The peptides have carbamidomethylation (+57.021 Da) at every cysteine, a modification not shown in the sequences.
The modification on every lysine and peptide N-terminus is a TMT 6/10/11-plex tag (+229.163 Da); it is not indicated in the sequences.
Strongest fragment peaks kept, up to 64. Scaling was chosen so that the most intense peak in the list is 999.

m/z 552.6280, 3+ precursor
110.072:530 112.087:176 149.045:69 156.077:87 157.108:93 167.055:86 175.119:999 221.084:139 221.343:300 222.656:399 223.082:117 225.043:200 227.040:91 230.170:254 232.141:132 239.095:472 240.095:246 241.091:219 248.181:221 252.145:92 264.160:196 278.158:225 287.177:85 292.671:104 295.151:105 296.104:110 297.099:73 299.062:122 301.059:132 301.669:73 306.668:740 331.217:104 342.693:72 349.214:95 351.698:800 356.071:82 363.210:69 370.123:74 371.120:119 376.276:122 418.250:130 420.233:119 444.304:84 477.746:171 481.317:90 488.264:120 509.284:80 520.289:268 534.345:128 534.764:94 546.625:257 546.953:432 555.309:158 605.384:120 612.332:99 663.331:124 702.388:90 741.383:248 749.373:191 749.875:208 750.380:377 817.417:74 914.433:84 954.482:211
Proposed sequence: TSHGLNDEEIRR (99%)
Chemical formula: C65[13C]4H115N22[15N]O24; Error: +1.9 ppm; Cleavages seen: 11 of 11; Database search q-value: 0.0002; Precursor neutral mass: 1654.862 Da
Ion assignments:
110.072 530 Imm-H
112.087 176 Imm-R-NH3
149.045 69 ?
156.077 87 ?
157.108 93 y1-H2O
167.055 86 ?
175.119 999 y1
221.084 139 ?
221.343 300 ?
222.656 399 y3 2+
223.082 117 ?
225.043 200 ?
227.040 91 ?
230.170 254 intact tag
232.141 132 ?
239.095 472 ?
240.095 246 ?
241.091 219 ?
248.181 221 ?
252.145 92 ?
264.160 196 ?
278.158 225 b3 2+
287.177 85 y4 2+
292.671 104 ?
295.151 105 ?
296.104 110 ?
297.099 73 ?
299.062 122 ?
301.059 132 ?
301.669 73 ?
306.668 740 b4 2+
331.217 104 b1
342.693 72 y5-H2O 2+
349.214 95 ?
351.698 800 y5 2+
356.071 82 ?
363.210 69 b5 2+
370.123 74 ?
371.120 119 ?
376.276 122 ?
418.250 130 b2
420.233 119 b6 2+
444.304 84 y3
477.746 171 b7 2+
481.317 90 ?
488.264 120 ?
509.284 80 ?
520.289 268 ?
534.345 128 ?
534.764 94 ?
546.625 257 prec-H2O 3+
546.953 432 prec-NH3 3+
555.309 158 b3
605.384 120 ?
612.332 99 b4
663.331 124 b10 2+
702.388 90 y5
741.383 248 b11 2+
749.373 191 ?
749.875 208 ?
750.380 377 ?
817.417 74 y6
914.433 84 y7-NH3
954.482 211 b7

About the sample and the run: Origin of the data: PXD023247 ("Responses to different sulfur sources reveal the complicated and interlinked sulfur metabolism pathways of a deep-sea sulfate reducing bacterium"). Organism(s): Oceanidesulfovibrio marinus. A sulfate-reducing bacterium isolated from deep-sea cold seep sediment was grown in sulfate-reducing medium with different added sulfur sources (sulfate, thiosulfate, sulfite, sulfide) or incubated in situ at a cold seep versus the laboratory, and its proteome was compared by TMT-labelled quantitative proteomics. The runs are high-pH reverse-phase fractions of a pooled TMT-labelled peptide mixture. Sample conditions: run type: fraction series; strain: CS1; material: cells. The digest was prepared with trypsin. MS instrument: Q Exactive Plus | fragmentation: HCD.